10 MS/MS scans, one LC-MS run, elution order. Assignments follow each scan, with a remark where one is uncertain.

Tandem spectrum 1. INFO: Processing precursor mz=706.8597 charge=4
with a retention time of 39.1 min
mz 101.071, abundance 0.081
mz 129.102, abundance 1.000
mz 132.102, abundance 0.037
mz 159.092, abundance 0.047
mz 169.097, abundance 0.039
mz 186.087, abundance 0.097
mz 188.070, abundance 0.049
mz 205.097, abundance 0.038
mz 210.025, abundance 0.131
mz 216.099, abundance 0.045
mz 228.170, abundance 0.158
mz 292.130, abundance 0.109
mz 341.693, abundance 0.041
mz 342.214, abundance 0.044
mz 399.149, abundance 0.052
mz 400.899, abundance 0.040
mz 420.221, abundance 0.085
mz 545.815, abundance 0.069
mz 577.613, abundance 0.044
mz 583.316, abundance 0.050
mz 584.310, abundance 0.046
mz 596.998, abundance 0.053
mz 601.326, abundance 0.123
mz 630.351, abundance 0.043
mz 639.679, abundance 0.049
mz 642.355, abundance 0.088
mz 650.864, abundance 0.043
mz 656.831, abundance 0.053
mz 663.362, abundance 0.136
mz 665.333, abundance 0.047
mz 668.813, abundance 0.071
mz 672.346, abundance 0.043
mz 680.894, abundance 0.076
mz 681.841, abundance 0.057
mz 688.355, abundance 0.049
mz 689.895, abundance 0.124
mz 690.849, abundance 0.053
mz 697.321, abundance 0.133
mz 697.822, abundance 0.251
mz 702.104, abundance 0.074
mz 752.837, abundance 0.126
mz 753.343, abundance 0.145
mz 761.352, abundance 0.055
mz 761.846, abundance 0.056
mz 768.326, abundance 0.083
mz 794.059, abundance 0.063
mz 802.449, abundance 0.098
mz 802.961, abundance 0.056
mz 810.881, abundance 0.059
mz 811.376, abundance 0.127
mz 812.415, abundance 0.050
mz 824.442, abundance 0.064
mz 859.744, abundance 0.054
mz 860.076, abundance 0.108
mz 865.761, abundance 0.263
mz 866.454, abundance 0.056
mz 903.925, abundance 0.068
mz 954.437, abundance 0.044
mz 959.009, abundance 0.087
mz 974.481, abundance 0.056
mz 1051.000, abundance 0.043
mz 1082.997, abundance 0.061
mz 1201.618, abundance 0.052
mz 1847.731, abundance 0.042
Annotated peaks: 865.761 y24(3+), 697.822 y12(2+) M+1, 228.170 b2, 753.343 y13-NH3(2+), 697.321 y12(2+), 811.376 y14(2+), 752.837 y13-H2O(2+), 601.326 b12(2+), 292.130 y2, 642.355 b13-NH3(2+), 420.221 y3, 768.326 y6, 101.071 imm. Q, 702.104 precursor-NH3(4+), 668.813 y11(2+), 903.925 y16(2+), 794.059 y22(3+), 1082.997 y20(2+), 761.846 y13(2+), 399.149 internal GPED, 159.092 imm. W, 954.437 y17(2+), 342.214 b3, 650.864 b13(2+), 205.097 y1
Peptide: VKNTSKGTVTGQVQ[Deamidated]GPEDKVNSM[Oxidation]KSW at M+2 (prob. 0.55) or VKNTSKGTVTGQVQGPEDKVNSM[Oxidation]KSW at M+3 (prob. 0.30)
Either deamidation, or the instrument picked a heavier isotope.

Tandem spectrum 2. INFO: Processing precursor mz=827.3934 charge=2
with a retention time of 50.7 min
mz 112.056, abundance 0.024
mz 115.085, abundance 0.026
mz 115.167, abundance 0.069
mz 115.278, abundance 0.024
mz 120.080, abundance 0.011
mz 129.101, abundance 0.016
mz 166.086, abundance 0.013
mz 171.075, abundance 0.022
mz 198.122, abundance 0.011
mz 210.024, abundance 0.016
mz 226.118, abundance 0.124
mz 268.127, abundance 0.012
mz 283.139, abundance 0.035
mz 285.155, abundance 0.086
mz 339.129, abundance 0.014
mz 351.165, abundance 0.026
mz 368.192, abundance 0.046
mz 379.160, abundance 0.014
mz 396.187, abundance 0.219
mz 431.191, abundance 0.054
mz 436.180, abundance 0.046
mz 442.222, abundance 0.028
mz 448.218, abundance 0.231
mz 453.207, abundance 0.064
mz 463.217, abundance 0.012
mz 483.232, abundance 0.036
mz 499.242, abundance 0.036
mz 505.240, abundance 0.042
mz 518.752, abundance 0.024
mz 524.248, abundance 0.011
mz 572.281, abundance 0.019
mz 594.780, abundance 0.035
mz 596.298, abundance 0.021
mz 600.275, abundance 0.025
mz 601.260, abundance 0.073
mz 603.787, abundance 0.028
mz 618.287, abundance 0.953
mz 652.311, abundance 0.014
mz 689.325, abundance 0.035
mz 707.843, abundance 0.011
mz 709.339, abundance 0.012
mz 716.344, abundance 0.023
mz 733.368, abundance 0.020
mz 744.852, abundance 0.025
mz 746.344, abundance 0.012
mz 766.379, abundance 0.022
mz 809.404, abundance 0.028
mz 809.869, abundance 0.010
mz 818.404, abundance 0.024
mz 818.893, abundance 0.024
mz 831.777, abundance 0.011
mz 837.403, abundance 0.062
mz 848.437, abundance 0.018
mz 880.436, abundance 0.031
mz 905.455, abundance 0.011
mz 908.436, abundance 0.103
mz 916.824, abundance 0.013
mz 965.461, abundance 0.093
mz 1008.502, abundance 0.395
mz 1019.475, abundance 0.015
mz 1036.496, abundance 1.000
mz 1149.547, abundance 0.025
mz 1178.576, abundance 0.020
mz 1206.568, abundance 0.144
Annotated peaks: 1036.496 b12, 618.287 y6, 1008.502 a12, 448.218 y4, 396.187 internal P[Oxidation]GPQ, 1206.568 b14, 226.118 internal PQ, 908.436 b10, 965.461 b11, 601.260 y6-NH3, 453.207 internal P[Oxidation]GPQG, 837.403 b9, 431.191 y4-NH3, 505.240 y5, 483.232 b11(2+), 499.242 b5, 689.325 y7, 594.780 b14-H2O(2+), 283.139 internal GPQ, 442.222 b4, 603.787 b14(2+), 809.404 a9, 351.165 y3, 744.852 b17(2+), 1149.547 b13, 518.752 b12(2+), 716.344 b16(2+), 171.075 internal P[Oxidation]G, 596.298 b6, 1178.576 a14, 733.368 y16(2+), 1019.475 b12-NH3, 652.311 b15(2+), 166.086 y1, 746.344 y8, 709.339 b7, 268.127 internal GPP[Oxidation], 120.080 imm. F, 198.122 internal PQ-CO
Peptide: MGPRGPP[Oxidation]GAAGAP[Oxidation]GPQGF (prob. 0.75)

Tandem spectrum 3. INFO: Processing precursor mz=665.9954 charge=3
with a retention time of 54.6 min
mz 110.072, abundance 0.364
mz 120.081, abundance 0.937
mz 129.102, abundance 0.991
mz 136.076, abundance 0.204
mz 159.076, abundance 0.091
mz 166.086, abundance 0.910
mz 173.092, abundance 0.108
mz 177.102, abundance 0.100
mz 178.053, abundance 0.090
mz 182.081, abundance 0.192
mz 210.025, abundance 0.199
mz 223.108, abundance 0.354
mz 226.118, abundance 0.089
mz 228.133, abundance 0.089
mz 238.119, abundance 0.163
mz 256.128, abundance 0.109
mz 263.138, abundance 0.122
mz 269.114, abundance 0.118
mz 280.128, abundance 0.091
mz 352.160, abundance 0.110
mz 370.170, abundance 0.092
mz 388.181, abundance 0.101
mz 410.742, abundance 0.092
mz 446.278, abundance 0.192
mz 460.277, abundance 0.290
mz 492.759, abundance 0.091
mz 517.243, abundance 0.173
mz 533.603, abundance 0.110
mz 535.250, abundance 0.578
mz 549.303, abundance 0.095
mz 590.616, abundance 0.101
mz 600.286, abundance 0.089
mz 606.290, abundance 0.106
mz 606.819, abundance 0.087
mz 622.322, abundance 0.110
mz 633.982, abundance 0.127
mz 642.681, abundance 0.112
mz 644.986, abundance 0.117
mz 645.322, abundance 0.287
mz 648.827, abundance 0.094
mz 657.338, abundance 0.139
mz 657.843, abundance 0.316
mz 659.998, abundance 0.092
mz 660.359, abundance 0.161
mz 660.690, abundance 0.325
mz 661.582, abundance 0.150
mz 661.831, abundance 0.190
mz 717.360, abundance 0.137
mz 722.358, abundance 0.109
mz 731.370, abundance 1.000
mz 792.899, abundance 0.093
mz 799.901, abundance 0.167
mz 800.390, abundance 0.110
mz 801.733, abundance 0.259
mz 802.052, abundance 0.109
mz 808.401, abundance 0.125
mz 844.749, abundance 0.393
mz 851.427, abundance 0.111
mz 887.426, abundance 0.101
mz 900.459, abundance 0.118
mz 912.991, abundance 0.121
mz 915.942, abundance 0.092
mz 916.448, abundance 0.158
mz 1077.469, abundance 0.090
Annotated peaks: 731.370 b15(2+), 120.081 imm. F, 166.086 y1, 535.250 y6, 223.108 y2, 657.843 b14(2+), 517.243 y6-H2O, 799.901 b17-NH3(2+), 238.119 internal PGT-H2O, 916.448 b20(2+) M+1, 808.401 b17(2+), 622.322 b13(2+), 256.128 internal PGT, 722.358 b15-H2O(2+), 173.092 internal TA, 388.181 b4, 887.426 b19(2+), 648.827 b14-H2O(2+), 659.998 precursor-H2O(3+), 370.170 b4-H2O, 915.942 b20(2+), 159.076 internal GT, 280.128 y3, 226.118 internal PGA
Peptide: SGDKTKKPGAGDTAFPGTGGF (prob. 0.90)
Mods: none
Share of listed intensity explained: 47%
Bond coverage: 8 of 20
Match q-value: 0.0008

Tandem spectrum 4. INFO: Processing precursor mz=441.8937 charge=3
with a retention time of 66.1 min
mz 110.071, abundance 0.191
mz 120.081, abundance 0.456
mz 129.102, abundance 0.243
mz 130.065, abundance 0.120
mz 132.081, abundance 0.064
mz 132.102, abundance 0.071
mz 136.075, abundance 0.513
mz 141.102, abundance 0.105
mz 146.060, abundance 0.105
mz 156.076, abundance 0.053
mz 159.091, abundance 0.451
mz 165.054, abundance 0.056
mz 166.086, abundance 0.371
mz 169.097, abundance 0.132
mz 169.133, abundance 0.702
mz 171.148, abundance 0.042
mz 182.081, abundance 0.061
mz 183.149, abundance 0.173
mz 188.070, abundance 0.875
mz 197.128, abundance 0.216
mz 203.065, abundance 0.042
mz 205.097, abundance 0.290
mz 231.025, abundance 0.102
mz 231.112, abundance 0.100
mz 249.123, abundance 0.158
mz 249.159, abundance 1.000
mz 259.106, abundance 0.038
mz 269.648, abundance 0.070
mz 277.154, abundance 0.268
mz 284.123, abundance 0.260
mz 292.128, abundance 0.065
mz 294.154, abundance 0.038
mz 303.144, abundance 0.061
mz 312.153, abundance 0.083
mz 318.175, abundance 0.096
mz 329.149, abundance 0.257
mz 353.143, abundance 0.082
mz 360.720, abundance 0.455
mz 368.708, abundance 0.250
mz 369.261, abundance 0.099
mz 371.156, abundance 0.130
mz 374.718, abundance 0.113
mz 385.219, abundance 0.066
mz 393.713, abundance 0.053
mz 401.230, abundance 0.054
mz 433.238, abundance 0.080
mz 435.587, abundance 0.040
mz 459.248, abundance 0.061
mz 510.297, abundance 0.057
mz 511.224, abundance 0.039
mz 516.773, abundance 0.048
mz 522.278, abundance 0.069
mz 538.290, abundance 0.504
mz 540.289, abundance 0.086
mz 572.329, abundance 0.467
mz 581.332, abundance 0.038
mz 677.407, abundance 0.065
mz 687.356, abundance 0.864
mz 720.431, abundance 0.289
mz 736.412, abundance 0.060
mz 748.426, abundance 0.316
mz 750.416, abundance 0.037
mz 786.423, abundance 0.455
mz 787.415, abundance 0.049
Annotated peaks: 538.290 b4, 159.091 imm. W, 748.426 b6, 205.097 y1, 720.431 a6, 110.071 imm. H, 374.718 b6(2+), 318.175 b5(2+), 269.648 b4(2+), 292.128 y2, 510.297 a4, 401.230 b3
Peptide: RMIHPIPADSW at M+1 (prob. 0.95)
Mods: none
Share of listed intensity explained: 19%
Bond coverage: 6 of 10
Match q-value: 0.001

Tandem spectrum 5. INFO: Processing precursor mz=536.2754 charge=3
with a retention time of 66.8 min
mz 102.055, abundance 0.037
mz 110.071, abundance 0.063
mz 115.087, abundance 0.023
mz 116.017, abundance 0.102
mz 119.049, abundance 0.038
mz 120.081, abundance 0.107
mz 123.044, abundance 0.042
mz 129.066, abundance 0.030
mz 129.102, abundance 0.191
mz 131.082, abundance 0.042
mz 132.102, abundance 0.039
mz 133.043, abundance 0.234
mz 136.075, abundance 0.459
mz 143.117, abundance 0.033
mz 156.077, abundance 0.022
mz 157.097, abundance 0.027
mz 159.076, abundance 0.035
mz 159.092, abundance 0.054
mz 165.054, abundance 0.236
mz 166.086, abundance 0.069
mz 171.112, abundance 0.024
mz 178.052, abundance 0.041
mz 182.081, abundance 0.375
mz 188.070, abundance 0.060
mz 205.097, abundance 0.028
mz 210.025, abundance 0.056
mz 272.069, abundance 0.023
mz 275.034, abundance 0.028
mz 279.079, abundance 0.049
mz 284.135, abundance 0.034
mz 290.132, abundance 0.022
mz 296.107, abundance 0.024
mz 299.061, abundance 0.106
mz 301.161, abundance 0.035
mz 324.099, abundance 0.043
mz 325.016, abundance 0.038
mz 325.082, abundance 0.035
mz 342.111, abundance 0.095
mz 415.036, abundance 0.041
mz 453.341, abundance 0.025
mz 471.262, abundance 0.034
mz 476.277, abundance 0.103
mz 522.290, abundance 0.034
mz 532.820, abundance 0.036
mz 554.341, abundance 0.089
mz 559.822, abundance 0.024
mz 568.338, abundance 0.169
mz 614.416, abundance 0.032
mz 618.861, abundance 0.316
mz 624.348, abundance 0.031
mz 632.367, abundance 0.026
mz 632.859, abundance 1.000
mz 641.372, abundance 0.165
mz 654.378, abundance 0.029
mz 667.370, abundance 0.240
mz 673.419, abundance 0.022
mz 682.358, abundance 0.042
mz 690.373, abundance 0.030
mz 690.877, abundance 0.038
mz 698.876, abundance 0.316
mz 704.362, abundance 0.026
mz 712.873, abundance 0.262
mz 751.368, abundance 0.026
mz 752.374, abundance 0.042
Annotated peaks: 632.859 b12(2+), 136.075 imm. Y, 182.081 y1, 712.873 b13(2+), 133.043 imm. C(cam), 568.338 b11(2+), 476.277 b9(2+), 342.111 y2, 324.099 y2-H2O, 682.358 b7, 102.055 imm. E, 532.820 b10(2+), 301.161 b3, 284.135 b3-NH3, 471.262 b5, 143.117 internal IG-CO, 624.348 b12-NH3(2+), 704.362 b13-NH3(2+), 559.822 b11-NH3(2+), 171.112 internal IG
Peptide: SGRIGPNIRLAEC[Carbamidomethyl]Y at M+1 (prob. 0.99)
Mods: carbamidomethylation on C13
Share of listed intensity explained: 50%
Bond coverage: 8 of 13
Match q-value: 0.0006

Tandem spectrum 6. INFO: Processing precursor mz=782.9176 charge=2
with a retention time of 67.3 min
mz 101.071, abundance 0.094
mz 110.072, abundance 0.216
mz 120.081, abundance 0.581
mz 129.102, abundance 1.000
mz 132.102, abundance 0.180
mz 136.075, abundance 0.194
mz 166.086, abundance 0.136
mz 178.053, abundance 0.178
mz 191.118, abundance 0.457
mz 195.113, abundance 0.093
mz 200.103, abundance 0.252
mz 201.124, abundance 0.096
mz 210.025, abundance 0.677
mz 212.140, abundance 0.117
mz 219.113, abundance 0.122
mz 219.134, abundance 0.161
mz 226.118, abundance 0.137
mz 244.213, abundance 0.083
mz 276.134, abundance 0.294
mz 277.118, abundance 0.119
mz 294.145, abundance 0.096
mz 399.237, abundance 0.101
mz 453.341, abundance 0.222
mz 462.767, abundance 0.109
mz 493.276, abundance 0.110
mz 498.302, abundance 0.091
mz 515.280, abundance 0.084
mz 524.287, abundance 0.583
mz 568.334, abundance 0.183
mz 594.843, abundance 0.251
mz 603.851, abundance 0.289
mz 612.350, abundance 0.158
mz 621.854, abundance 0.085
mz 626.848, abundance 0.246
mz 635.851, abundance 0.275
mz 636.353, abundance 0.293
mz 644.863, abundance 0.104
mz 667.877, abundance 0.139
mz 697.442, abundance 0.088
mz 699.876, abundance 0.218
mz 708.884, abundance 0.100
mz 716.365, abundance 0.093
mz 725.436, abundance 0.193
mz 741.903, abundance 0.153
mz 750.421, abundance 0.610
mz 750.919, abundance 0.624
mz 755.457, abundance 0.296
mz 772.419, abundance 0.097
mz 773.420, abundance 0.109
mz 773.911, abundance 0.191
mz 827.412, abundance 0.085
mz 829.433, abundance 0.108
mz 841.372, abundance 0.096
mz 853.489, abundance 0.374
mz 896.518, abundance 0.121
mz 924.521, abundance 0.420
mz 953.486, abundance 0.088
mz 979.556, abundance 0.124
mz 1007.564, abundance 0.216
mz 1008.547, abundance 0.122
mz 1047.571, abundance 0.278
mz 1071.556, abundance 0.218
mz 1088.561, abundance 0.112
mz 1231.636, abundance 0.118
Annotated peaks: 750.919 precursor-CH4SO(2+) M+1, 750.421 precursor-CH4SO(2+), 120.081 imm. F, 924.521 b8, 853.489 b7, 276.134 y2-H2O, 636.353 b11(2+) M+1, 635.851 b11(2+), 626.848 b11-H2O(2+), 1071.556 b9, 699.876 b12(2+), 1007.564 b9-CH4SO, 725.436 b6, 773.911 precursor-NH3(2+), 612.350 b5, 166.086 y1, 277.118 y2-NH3, 493.276 y4, 462.767 b8(2+), 773.420 precursor-H2O(2+), 399.237 b3, 294.145 y2, 101.071 imm. Q, 498.302 b4
Peptide: RLEVNLQAM[Oxidation]KAQF at M+1 (prob. 0.99)
Mods: oxidation on M9
Share of listed intensity explained: 42%
Bond coverage: 9 of 12
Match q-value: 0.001

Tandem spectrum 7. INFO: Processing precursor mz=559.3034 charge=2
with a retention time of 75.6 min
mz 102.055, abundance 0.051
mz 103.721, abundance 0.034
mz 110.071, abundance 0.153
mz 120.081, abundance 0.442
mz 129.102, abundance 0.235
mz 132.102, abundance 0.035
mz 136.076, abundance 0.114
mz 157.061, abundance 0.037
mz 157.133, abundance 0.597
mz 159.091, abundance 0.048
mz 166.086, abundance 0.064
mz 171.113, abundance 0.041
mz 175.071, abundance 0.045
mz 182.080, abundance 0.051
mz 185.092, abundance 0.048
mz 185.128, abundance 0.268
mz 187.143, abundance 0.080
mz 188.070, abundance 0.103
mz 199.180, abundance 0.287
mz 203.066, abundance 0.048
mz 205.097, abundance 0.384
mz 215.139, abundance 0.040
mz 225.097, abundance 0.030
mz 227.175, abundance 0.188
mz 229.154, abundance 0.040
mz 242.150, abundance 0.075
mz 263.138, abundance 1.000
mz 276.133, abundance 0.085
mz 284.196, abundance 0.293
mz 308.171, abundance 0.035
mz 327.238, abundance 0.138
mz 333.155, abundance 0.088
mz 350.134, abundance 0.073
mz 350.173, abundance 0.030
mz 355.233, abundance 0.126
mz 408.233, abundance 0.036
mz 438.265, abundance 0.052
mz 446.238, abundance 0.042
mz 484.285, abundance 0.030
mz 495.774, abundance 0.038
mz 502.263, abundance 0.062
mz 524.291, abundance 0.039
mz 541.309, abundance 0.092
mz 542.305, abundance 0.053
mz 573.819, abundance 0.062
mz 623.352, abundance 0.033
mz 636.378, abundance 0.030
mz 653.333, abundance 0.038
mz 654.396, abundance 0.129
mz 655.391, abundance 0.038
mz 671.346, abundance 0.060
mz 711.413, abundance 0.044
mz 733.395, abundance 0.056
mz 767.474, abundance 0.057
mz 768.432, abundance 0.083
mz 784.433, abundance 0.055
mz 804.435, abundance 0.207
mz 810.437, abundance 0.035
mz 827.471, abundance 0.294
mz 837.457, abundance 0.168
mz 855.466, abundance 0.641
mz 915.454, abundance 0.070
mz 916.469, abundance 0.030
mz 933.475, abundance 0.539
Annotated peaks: 263.138 y2, 855.466 b9, 157.133 a2, 933.475 y9, 120.081 imm. F, 827.471 a9, 185.128 b2, 804.435 y8, 837.457 b9-H2O, 654.396 b6, 541.309 b5, 768.432 b8, 166.086 y1, 733.395 y7, 102.055 imm. E, 185.092 internal SP, 711.413 b7, 171.113 internal LG, 636.378 b6-H2O, 350.173 y3
Peptide: ALEARLGGSPF (prob. 0.99)
Mods: none
Share of listed intensity explained: 57%
Bond coverage: 9 of 10
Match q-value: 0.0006

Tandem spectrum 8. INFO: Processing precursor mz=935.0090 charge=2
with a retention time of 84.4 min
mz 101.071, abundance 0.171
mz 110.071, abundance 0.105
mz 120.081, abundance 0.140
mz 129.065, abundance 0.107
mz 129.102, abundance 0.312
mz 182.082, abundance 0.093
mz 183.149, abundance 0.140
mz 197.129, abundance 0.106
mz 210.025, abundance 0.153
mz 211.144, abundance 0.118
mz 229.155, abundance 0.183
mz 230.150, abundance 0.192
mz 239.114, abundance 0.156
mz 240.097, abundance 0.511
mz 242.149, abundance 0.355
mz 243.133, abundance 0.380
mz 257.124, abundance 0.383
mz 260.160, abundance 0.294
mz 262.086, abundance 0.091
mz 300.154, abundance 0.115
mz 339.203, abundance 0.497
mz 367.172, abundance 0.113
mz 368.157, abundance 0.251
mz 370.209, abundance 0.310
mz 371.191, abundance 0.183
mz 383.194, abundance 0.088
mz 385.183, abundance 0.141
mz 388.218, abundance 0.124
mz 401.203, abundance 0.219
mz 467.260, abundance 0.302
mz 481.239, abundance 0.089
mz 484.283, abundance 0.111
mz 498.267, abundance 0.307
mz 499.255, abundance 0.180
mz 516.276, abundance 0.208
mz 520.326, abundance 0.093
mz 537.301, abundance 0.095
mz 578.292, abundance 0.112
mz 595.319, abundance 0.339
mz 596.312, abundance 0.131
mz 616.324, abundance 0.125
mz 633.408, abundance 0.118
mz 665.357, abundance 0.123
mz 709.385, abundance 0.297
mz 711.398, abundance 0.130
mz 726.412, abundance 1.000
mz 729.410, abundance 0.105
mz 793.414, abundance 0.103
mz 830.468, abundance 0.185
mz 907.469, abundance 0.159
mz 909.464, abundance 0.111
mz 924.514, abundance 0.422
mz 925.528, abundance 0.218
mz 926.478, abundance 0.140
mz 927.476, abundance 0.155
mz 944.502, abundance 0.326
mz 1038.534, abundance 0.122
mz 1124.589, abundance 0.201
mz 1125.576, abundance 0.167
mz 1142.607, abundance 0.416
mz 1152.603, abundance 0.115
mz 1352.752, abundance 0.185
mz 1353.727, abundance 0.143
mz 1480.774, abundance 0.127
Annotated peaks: 726.412 y6, 339.203 internal PIQ, 924.514 y8, 1142.607 b11, 257.124 internal QQ, 243.133 y2-NH3, 242.149 y2-H2O, 595.319 internal PIQQQ, 944.502 b9, 370.209 y3-H2O, 498.267 y4-H2O, 467.260 internal PIQQ, 709.385 y6-NH3, 260.160 y2, 401.203 b4, 516.276 y4, 1124.589 b11-H2O, 230.150 internal TK, 1352.752 b13, 830.468 b8, 371.191 y3-NH3, 499.255 y4-NH3, 101.071 imm. Q, 1125.576 b11-NH3, 927.476 b9-NH3, 385.183 internal QQQ, 183.149 internal PI-CO, 926.478 b9-H2O, 711.398 b7-H2O, 1480.774 b14, 616.324 b6, 388.218 y3, 665.357 internal PTPIQQ, 211.144 internal PI, 300.154 b3, 729.410 b7, 537.301 internal PTPIQ, 383.194 b4-H2O
Peptide: ADITKSLTNPTPIQQQL at M+1 (prob. 0.99)
Mods: none
Share of listed intensity explained: 70%
Bond coverage: 10 of 16
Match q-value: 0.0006

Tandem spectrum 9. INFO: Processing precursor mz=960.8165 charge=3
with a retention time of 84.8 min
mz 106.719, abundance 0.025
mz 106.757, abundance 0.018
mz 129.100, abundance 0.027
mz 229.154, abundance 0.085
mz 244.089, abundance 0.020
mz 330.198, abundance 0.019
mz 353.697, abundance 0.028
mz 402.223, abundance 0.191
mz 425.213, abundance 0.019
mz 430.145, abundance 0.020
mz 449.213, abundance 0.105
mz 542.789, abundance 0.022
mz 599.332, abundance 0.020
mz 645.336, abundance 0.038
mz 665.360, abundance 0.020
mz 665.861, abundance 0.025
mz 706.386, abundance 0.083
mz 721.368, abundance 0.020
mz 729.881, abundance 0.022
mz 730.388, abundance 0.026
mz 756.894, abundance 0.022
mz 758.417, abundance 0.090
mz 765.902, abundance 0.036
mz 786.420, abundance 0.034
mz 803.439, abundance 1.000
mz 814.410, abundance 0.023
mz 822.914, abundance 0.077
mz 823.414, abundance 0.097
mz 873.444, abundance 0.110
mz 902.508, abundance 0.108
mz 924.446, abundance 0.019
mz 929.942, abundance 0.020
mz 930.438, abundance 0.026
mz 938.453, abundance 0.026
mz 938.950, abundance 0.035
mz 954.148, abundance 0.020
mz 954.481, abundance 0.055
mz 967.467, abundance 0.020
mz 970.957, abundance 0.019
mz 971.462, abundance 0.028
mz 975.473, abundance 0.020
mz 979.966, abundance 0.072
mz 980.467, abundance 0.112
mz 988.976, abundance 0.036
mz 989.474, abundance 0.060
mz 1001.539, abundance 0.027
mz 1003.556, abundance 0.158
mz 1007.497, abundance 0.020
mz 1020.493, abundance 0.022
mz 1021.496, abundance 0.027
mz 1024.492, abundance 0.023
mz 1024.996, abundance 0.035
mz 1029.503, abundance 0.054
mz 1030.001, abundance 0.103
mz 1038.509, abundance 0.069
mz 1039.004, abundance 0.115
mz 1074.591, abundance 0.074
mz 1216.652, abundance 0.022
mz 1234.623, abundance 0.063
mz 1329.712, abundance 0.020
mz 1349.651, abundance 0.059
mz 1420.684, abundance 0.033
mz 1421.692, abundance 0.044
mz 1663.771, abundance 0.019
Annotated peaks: 803.439 y7, 402.223 y7(2+), 1003.556 y9, 1039.004 b18(2+) M+1, 980.467 b17-H2O(2+) M+1, 873.444 b7, 902.508 y8, 449.213 b3, 1030.001 b18-NH3(2+), 823.414 b14(2+) M+1, 758.417 b6, 706.386 y6, 822.914 b14(2+), 1074.591 y10, 979.966 b17-H2O(2+), 1038.509 b18(2+), 1234.623 y11, 989.474 b17(2+) M+1, 1349.651 y12, 954.481 precursor-NH3(3+), 1029.503 b18-H2O(2+), 1421.692 y13 M+1, 645.336 b5, 988.976 b17(2+), 938.950 b16(2+) M+1, 786.420 y7-NH3, 1420.684 y13, 353.697 y6(2+), 1001.539 b8, 730.388 b12(2+) M+1, 938.453 b16(2+), 930.438 b16-NH3(2+) M+1, 665.861 b11(2+) M+1, 542.789 b9-H2O(2+), 756.894 b13-NH3(2+), 729.881 b12(2+), 599.332 b10-H2O(2+), 954.148 precursor-H2O(3+), 929.942 b16-NH3(2+), 721.368 b12-NH3(2+), 1329.712 b11, 665.360 b11(2+), 1663.771 y15, 425.213 y3
Peptide: EYRPVIDKTLNEADC[Carbamidomethyl]ATVPPAIRSY at M+2 (prob. 0.99)
Mods: carbamidomethylation on C15
Share of listed intensity explained: 87%
Bond coverage: 16 of 24
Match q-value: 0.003

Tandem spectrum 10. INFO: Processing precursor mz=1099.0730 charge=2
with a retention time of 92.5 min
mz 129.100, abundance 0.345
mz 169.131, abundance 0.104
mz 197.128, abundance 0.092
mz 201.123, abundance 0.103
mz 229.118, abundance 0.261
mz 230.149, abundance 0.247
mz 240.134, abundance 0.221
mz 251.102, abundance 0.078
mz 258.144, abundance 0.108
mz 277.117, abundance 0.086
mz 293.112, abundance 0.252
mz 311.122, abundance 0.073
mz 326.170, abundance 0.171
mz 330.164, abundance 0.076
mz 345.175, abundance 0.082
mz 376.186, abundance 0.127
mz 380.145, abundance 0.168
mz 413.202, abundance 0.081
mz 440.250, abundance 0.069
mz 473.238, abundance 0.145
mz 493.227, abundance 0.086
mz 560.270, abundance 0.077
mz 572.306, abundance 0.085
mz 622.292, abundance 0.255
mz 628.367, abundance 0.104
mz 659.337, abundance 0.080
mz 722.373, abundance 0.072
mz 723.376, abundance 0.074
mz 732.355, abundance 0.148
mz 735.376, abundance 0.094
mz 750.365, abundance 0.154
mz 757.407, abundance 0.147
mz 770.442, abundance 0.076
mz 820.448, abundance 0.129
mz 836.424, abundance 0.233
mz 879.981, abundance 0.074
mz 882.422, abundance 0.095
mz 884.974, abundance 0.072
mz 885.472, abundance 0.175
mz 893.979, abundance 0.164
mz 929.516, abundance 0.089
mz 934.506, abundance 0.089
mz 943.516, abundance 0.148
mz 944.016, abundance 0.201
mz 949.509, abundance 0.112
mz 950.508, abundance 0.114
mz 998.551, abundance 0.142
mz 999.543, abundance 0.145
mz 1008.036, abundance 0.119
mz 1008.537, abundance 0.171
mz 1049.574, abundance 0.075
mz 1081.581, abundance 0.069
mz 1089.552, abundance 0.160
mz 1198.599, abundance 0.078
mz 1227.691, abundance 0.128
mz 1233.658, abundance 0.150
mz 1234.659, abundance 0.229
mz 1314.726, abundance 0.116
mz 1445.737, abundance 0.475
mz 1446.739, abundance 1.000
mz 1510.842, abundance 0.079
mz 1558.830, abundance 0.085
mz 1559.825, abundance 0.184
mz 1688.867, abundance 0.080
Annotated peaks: 229.118 b2, 293.112 y2-H2O, 944.016 b17(2+) M+1, 885.472 b8, 326.170 internal PVE, 1008.537 b18(2+) M+1, 893.979 b16(2+), 943.516 b17(2+), 757.407 b7, 473.238 internal PVEF, 998.551 b9, 820.448 b15(2+), 1227.691 b11, 376.186 internal VEF, 1008.036 b18(2+), 1314.726 b12, 628.367 b6, 201.123 a2, 882.422 y7, 934.506 b17-H2O(2+), 572.306 internal PVEFV, 413.202 internal SPVE, 1510.842 b14, 1198.599 y10, 330.164 b3, 311.122 y2, 884.974 b16-H2O(2+), 440.250 b4-H2O, 1081.581 b10-H2O
Peptide: VETKGLEQLTKSPVEFVEY at M+1 (prob. 0.99)
Mods: none
Share of listed intensity explained: 39%
Bond coverage: 13 of 18
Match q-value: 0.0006

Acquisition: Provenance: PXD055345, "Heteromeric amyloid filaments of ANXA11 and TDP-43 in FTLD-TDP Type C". Sample species: Homo sapiens. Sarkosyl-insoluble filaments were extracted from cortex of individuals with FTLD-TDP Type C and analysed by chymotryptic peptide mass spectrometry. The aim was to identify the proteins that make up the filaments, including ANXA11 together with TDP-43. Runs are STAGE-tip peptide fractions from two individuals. Sarkosyl-insoluble filaments, HFIP disassembly, urea, reduction/alkylation, chymotrypsin digestion, STAGE-tip fractionation (5-60% MeCN), nanoLC C18, Q Exactive Plus, DDA top15. Recorded for this sample: material: prefrontal cortex, sarkosyl-insoluble filament extract; clinical group: FTLD-TDP type C; extract: sarkosyl-insoluble, chymotrypsin digest; fraction: 4. Cleavage enzyme: chymotrypsin. How were the spectra acquired? On Q Exactive Plus, using HCD.